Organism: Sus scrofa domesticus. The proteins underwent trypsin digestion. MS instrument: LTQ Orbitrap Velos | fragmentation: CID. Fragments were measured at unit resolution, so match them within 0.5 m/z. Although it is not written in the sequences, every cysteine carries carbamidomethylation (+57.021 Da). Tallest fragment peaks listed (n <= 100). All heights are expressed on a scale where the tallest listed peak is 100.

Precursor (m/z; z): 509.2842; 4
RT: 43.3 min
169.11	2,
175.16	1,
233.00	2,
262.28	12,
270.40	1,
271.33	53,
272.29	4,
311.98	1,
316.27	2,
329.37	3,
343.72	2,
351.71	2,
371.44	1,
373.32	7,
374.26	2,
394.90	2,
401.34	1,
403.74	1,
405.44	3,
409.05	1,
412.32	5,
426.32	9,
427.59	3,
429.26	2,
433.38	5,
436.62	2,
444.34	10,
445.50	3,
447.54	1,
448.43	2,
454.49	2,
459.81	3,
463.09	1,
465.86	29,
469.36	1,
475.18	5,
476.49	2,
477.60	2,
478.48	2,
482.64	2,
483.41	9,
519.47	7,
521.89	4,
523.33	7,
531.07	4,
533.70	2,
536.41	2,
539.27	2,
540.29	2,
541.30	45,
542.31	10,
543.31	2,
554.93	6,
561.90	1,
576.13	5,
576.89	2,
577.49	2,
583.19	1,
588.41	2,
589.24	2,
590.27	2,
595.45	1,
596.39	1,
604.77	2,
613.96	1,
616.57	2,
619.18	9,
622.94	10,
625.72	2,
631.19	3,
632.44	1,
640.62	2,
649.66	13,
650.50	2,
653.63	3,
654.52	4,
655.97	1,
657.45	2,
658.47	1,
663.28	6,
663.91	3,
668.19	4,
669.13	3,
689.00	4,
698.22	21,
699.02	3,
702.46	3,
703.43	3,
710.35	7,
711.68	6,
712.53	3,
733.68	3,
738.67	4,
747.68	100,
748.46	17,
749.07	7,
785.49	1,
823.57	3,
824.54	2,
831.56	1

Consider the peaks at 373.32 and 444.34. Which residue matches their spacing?
The gap equals 71.02 and corresponds to alanine (A), which has a residue mass of 71.04.

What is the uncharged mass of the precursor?
2033.108 Da = 4 × (m/z − 1.00728).

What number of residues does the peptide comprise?
Length: 19 residues.

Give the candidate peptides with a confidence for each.
APFILDQSHKVSAVPATPR
How sure: high

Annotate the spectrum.
  169.11 b2
  271.33 y5²⁺
  373.32 y3
  374.26 y3 M+1
  426.32 y4-H2O
  444.34 y4
  445.50 y4 M+1
  465.86 b13³⁺
  541.30 y5
  619.18 b11²⁺
  622.94 y17³⁺
  657.45 b6
  658.47 b6 M+1
  698.22 b13²⁺
  747.68 b14²⁺

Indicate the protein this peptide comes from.
Golgi associated RAB2 interactor family member 5B (A0A4X1UEF3), residues 411 to 429; number of other genes with the same peptide: 1.